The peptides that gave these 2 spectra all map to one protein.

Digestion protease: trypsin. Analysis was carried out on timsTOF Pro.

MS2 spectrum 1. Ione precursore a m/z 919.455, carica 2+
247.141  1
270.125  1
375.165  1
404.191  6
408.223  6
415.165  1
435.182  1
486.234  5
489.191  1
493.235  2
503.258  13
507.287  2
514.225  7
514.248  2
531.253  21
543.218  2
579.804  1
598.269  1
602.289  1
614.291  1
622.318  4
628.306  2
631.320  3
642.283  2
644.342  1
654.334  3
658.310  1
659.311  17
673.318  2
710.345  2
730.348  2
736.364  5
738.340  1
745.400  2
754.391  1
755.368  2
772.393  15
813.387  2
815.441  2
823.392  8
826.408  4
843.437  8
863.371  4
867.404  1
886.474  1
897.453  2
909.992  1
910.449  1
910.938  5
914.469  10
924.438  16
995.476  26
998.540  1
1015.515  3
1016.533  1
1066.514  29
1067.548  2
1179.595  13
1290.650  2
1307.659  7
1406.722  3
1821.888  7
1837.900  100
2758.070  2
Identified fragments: 408.223 [y4]; 507.287 [y5]; 622.318 [y6]; 736.364 [y7]; 823.392 [y8]; 924.438 [y9]; 995.476 [y10]; 1066.514 [y11]; 1179.595 [y12]; 1307.659 [y13]; 654.334 [y13²⁺]; 1406.722 [y14]; 531.253 [b5]; 659.311 [b6]; 772.393 [b7]; 843.437 [b8]; 914.469 [b9]; 1015.515 [b10]; 415.165 [b4-NH3]; 514.225 [b5-NH3]; 642.283 [b6-NH3]; 754.391 [b7-H2O]; 755.368 [b7-NH3]; 826.408 [b8-NH3]; 897.453 [b9-NH3]; 503.258 [a5]; 631.320 [a6]; 815.441 [a8]; 886.474 [a9]; 910.449 [prec-H2O²⁺]; 910.938 [prec-NH3²⁺]; 1837.900 [prec]; 247.141 [int VF]; 375.165 [int PNY]; 602.289 [int PNYVQ]
Potential peptides:
1. GPNYVQLAATSNDVFGGK, confident, 99%

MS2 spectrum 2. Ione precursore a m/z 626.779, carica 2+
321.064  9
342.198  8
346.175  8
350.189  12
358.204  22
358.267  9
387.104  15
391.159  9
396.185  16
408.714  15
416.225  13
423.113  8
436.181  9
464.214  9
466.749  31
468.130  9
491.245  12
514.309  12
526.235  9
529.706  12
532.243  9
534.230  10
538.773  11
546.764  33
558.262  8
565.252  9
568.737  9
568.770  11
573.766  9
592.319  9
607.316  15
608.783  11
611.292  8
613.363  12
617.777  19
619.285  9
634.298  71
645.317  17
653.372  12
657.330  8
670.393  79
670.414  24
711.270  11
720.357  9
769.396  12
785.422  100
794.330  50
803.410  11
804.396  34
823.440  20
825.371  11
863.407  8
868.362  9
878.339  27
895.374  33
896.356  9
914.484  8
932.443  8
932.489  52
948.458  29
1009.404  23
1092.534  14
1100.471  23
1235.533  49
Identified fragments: 358.204 [y3]; 514.309 [y4]; 613.363 [y5]; 670.393 [y6]; 785.422 [y7]; 932.489 [y8]; 466.749 [y8²⁺]; 1092.534 [y9]; 546.764 [y9²⁺]; 321.064 [b2]; 468.130 [b3]; 653.372 [y6-NH3]; 914.484 [y8-H2O]; 878.339 [b7-NH3]; 617.777 [prec-H2O²⁺]
Potential peptides:
1. C[Carbamidomethyl]C[Carbamidomethyl]FDGVRPNK, confident, 99%

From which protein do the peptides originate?
Complement C4 (c4, A0A6P6LD37, Carassius auratus).